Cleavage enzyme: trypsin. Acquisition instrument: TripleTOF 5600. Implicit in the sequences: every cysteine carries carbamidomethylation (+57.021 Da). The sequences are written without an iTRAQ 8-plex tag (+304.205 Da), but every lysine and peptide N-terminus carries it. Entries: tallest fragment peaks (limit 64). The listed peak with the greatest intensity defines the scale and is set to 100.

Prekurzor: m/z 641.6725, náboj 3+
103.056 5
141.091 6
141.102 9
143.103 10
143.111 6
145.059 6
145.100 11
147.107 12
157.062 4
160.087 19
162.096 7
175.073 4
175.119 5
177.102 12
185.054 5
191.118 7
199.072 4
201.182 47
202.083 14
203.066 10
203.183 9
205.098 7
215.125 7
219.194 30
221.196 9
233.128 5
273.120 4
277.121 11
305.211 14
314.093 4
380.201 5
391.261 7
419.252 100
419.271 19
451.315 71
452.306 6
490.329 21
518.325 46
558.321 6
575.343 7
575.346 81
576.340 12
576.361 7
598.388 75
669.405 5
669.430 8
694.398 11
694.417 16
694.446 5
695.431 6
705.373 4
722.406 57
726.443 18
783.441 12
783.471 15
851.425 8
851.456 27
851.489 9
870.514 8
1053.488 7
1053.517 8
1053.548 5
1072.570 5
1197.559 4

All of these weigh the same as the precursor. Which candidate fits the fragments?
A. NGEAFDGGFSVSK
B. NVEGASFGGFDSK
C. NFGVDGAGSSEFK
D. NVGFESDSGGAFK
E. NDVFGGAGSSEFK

D.

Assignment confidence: 0.99
Assigned peaks: internal-SG = 145.06; internal-SD-CO = 175.07; internal-GF-CO = 177.10; internal-SD-H2O = 185.05; internal-SGG = 202.08; internal-SD = 203.07; internal-GF = 205.10; internal-SGGA = 273.12; internal-FE = 277.12; tag ion = 305.21; a1 = 391.26; b1 = 419.25; y1 = 451.32; a2 = 490.33; b2 = 518.33; b3-NH3 = 558.32; b3 = 575.35; y2 = 598.39; y3 = 669.43; a4 = 694.42; b4-NH3 = 705.37; b4 = 722.41; y4 = 726.44; y5 = 783.47; b5 = 851.46; y6 = 870.51; b7 = 1053.52; y8 = 1072.57; b9 = 1197.56